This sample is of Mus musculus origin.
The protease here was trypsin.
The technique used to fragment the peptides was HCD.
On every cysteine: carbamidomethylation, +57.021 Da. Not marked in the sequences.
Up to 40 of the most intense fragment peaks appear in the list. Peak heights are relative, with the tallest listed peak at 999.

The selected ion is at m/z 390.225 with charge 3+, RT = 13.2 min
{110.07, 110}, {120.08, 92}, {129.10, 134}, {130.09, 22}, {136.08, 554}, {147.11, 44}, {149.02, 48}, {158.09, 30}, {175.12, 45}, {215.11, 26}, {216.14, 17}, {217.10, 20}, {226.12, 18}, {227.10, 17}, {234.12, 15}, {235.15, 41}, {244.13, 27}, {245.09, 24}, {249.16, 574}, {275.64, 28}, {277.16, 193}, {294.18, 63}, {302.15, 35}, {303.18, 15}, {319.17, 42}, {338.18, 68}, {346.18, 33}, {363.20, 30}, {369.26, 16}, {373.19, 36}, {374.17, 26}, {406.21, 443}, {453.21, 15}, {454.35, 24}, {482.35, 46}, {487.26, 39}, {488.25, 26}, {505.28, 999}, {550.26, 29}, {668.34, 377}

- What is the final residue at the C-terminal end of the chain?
  Arginine, written R.

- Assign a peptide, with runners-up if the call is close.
  RVIIHPDYR (high, 99%)

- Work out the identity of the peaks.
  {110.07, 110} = imm H, {120.08, 92} = b2-NH3++, {129.10, 134} = unknown, {130.09, 22} = unknown, {136.08, 554} = imm Y, {147.11, 44} = unknown, {149.02, 48} = unknown, {158.09, 30} = y1-NH3, {175.12, 45} = y1, {215.11, 26} = unknown, {216.14, 17} = unknown, {217.10, 20} = unknown, {226.12, 18} = unknown, {227.10, 17} = unknown, {234.12, 15} = unknown, {235.15, 41} = unknown, {244.13, 27} = unknown, {245.09, 24} = unknown, {249.16, 574} = unknown, {275.64, 28} = y4++, {277.16, 193} = unknown, {294.18, 63} = unknown, {302.15, 35} = unknown, {303.18, 15} = unknown, {319.17, 42} = unknown, {338.18, 68} = y2, {346.18, 33} = unknown, {363.20, 30} = unknown, {369.26, 16} = b3, {373.19, 36} = unknown, {374.17, 26} = unknown, {406.21, 443} = unknown, {453.21, 15} = y3, {454.35, 24} = a4, {482.35, 46} = b4, {487.26, 39} = unknown, {488.25, 26} = unknown, {505.28, 999} = unknown, {550.26, 29} = y4, {668.34, 377} = unknown

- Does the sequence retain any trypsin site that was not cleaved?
  The missed-cleavage count is 1, with no cut after R1.

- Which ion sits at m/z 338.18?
  Peak at m/z 338.18, assigned y2: the last 2 residues (YR), charge 1+.

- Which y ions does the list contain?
  y1, y2, y3 and y4.